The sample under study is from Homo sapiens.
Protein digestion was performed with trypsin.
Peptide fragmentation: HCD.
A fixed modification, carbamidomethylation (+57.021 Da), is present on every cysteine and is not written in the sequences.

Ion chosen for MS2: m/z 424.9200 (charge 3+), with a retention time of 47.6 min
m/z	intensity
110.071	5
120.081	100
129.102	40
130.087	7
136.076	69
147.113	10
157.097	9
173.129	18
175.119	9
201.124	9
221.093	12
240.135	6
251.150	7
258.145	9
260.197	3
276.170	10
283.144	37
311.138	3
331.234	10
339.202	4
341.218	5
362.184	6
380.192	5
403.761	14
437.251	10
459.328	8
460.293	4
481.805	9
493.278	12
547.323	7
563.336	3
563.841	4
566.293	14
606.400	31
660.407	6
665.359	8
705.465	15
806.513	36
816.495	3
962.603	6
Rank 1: FYGVTVFKALK
Confidence: 99%
Other possibilities: none close
Molecular formula: C64H97N13O14
Precursor error: +8.1 ppm
Intensity explained: 82%
From protein: Prolyl 3-hydroxylase 1 (P3H1, Q32P28)
Taxon: Homo sapiens
Measured neutral mass: 1271.738 Da
Peaks accounted for:
- y1, 147.113
- y2, 260.197
- y3, 331.234
- y4, 459.328
- y5, 606.400
- y6, 705.465
- y7, 806.513
- y7 2+, 403.761
- y9, 962.603
- y9 2+, 481.805
- y10 2+, 563.336
- b2, 311.138
- y1-H2O, 129.102
- y1-NH3, 130.087
- a2, 283.144
- internal GV, 157.097
- internal VT-CO, 173.129
- internal VT, 201.124
- internal YG, 221.093
- internal GVT-H2O, 240.135
- internal GVT, 258.145
- internal FK, 276.170
- internal FKAL, 460.293
- Imm-F, 120.081
- Imm-Y, 136.076
- y10 2+ 13C, 563.841
Another precursor seems to contribute: HLELLVEYVR [z=3] - y1 175.119, b2 251.150, b3 380.192, y3 437.251, b4 493.278, y4 566.293, y5 665.359